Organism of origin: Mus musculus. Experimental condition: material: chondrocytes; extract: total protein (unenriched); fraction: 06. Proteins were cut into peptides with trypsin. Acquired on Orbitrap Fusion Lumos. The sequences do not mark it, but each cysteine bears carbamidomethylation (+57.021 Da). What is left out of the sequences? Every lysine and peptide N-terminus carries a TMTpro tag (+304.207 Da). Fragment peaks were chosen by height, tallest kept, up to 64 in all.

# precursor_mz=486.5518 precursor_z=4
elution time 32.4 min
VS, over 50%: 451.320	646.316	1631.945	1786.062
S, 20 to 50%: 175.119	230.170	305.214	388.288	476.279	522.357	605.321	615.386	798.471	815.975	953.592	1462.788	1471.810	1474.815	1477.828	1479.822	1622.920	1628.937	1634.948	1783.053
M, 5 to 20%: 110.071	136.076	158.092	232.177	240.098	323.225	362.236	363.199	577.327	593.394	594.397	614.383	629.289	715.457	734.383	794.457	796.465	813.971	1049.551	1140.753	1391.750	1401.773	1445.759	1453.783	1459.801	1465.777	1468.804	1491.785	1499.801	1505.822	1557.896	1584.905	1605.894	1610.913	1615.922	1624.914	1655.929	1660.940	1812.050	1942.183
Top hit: KQKPGETSR
Confidence: strong, 90%
Mods: only the fixed ones
Theoretical neutral mass: 1942.1781 Da
Precursor mass error: -0.0 ppm
Backbone bonds with an ion: 3 of 8
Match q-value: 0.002
From protein: Activated RNA polymerase II transcriptional coactivator p15 (Sub1, P11031)
Protein positions: 39-47
Taxon: Mus musculus
Order not shown by the fragments: K1-K3, P4-E6, T7-S8
Peak annotations:
- 158.09: y1-NH3
- 175.12: y1
- 305.21: tag ion
- 363.20: y3
- 629.29: y6-NH3
- 646.32: y6